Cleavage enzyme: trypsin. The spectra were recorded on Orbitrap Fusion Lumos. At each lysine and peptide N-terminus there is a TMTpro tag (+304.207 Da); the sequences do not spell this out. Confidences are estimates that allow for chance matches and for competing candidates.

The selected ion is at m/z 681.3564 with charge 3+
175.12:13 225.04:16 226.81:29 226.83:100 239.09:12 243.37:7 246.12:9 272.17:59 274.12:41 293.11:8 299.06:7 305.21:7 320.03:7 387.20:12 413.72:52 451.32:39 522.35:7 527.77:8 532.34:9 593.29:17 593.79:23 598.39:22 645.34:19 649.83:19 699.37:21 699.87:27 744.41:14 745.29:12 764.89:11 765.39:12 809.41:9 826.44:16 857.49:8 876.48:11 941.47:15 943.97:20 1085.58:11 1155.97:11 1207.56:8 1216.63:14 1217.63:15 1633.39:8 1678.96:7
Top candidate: RYSDMPMLVMLEPR
Match confidence: 0.99
Elemental formula: C83[13C]7H149N21[15N]2O24S3
Error: -0.5 ppm
Bonds covered: 9 of 13
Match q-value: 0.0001
Observed mass: 2041.047 Da
Assigned peaks: 175.12 [y1]; 272.17 [y2]; 305.21 [whole tag]; 413.72 [b4++]; 527.77 [b6++]; 593.29 [b7++]; 593.79 [b7++ iso1]; 645.34 [y5]; 649.83 [b8++]; 699.37 [b9++]; 699.87 [b9++ iso1]; 744.41 [y6]; 764.89 [b10++]; 765.39 [b10++ iso1]; 809.41 [b4-NH3]; 826.44 [b4]; 857.49 [y7]; 1085.58 [y9]; 1216.63 [y10]; 1217.63 [y10 iso1]